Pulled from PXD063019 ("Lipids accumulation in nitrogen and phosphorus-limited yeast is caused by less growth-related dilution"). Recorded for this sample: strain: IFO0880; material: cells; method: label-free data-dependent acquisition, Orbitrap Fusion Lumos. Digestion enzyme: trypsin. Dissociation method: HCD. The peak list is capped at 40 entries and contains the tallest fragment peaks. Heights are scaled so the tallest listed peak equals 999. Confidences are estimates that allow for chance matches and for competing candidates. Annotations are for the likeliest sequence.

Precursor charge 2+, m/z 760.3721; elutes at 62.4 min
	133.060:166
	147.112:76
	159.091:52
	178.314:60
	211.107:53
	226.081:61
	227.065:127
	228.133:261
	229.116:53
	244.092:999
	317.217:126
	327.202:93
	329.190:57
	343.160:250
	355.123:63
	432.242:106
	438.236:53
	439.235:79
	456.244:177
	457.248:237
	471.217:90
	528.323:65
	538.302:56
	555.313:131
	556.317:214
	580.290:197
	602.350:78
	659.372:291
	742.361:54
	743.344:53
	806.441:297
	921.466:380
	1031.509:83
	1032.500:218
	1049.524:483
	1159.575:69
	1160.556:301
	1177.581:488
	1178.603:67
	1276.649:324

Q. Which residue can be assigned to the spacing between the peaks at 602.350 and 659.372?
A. The match is glycine (G): gap 57.022, residue mass 57.021.

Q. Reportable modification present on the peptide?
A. Nope.

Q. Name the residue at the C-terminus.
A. Lysine (K).

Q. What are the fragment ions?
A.
y1	147.112
y3	317.217
y4	432.242
y6	602.350
y7	659.372
y8	806.441
y9	921.466
y10	1049.524
y11	1177.581
y12	1276.649
b2	244.092
b3	343.160
b4	471.217
y10-H2O	1031.509
y10-NH3	1032.500
y11-H2O	1159.575
y11-NH3	1160.556
y11-H2O^2	580.290
b2-H2O	226.081
b2-NH3	227.065
int QV	228.133
int LD	229.116

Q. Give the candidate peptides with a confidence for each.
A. DQVQQDFGGLDGLK
Probability correct: 0.99

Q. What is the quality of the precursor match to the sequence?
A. Calculation gives m/z 760.3730, hence an error of -1.2 ppm.

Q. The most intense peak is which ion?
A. m/z 244.092 = b2; the first 2 residues (DQ), charge 1+.

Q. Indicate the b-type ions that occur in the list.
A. b2, b3 and b4.

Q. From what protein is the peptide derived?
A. Superoxide dismutase (FGENESH: predicted gene_8.193, A0A0K3CIK6, Rhodotorula toruloides), residues 127 to 140; it is shared, with other genes numbering 3.